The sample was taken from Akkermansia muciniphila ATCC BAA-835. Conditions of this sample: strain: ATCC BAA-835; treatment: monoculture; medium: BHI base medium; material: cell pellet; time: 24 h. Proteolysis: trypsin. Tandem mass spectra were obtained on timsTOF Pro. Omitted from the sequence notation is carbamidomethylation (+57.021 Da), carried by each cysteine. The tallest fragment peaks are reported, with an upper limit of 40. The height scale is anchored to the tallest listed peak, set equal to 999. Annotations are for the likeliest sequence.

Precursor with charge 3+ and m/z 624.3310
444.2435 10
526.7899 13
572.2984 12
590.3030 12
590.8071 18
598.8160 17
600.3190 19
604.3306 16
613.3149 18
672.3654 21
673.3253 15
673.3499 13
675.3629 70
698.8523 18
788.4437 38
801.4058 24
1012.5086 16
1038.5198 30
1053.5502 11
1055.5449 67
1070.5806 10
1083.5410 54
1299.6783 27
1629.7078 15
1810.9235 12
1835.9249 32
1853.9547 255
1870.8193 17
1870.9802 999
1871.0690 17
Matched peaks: 1870.98 (precursor), 675.36 (y6), 1055.54 (a10), 1083.54 (b10), 788.44 (y7), 1299.68 (y12), 801.41 (b7), 698.85 (b13++), 598.82 (b11++), 604.33 (y5), 1012.51 (b9), 526.79 (y10-H2O++), 673.35 (b6), 590.30 (b11-NH3++), 572.30 (b5), 1053.55 (y10-NH3), 1070.58 (y10), 444.24 (b4)
Putative peptide: KSDLQTQQT(-18.01)ALAELQSK
Chance of being right: 0.85
Calculated monoisotopic mass: 1869.9796 Da; Matched intensity: 75%; Bond coverage: 9 of 16; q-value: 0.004; Organism: Akkermansia muciniphila; Residues the ladder does not order: K1-L4, Q8-T9, L14-K17